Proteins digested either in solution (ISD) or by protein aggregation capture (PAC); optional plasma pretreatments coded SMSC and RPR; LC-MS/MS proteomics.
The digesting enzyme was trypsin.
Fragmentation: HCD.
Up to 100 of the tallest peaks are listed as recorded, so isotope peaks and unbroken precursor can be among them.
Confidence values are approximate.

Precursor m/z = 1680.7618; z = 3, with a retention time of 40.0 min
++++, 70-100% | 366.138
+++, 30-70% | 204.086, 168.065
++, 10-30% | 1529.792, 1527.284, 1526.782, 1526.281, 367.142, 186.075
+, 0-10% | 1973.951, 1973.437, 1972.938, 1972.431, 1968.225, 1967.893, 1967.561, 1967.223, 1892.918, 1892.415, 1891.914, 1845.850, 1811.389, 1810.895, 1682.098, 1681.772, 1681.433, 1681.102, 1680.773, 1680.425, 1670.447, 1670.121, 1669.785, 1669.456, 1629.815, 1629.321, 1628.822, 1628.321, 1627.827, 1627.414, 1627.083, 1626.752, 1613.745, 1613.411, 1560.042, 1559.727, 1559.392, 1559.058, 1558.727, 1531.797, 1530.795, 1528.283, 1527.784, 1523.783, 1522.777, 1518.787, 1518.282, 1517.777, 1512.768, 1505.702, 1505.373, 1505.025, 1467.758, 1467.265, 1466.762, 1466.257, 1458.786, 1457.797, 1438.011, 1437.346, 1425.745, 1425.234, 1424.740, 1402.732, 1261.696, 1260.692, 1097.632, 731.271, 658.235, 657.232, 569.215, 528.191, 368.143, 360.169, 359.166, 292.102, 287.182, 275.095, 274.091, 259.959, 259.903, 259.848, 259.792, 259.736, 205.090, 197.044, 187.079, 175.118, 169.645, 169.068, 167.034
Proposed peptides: {"RSDSVILNVLYGPDAPTISPLNTSYR with an N-glycan of about 2191 Da, composition not settled, taking the precursor as the M+1 isotope peak": 0.90}
Precursor neutral mass: 5039.264 Da
Fragment annotation:
168.065,HexNAc-2H2O oxonium
169.068,HexNAc-2H2O oxonium M+1
175.118,y1
186.075,HexNAc-H2O oxonium
187.079,HexNAc-H2O oxonium M+1
204.086,HexNAc oxonium
205.090,HexNAc oxonium M+1
359.166,b3
360.169,b3 M+1
366.138,HexHexNAc oxonium
367.142,HexHexNAc oxonium M+1
368.143,HexHexNAc oxonium M+2
528.191,Hex2HexNAc oxonium
1097.632,b10
1260.692,b11
1261.696,b11 M+1
1512.768,b14-NH3
1526.281,Y1++
1526.782,Y1++ M+1
1527.284,Y1++ M+2
1527.784,Y1++ M+3
1529.792,b14
1530.795,b14 M+1
1531.797,b14 M+2
1627.827,Y2++
1628.321,Y2++ M+1
1628.822,Y2++ M+2
1629.321,Y2++ M+3
1680.425,precursor+++